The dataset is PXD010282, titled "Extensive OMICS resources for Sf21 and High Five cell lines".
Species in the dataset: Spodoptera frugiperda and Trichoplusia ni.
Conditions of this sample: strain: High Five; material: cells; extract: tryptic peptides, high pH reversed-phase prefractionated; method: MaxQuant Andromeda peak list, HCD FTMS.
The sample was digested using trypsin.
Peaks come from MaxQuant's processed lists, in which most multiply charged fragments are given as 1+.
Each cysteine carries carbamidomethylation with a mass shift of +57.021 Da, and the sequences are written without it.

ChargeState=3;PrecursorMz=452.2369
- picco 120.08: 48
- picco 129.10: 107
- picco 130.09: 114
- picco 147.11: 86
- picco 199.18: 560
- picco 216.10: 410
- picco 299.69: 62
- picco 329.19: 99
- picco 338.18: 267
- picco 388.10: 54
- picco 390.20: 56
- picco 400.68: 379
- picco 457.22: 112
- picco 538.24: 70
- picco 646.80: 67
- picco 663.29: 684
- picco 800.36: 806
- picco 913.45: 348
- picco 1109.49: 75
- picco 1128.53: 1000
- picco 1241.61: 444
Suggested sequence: IISQLHGSENEK - near certain, 99%
Elemental formula: C57H95N17O21 | Precursor mass error: +0.0 ppm | Protein: Myb-binding protein 1A-like protein (LOC113502868, A0A7E5WJ99) | Residues: 42-53 | Organism: Trichoplusia ni | Precursor neutral mass: 1353.689 Da
Ions assigned:
1128.53,y10
800.36,y7
663.29,y6
199.18,a2
1241.61,y11
216.10,int(SQ)
400.68,y7^2
913.45,y8
130.09,y1-NH3
457.22,y8^2
129.10,y1-H2O
329.19,int(ISQ)
147.11,y1
390.20,y3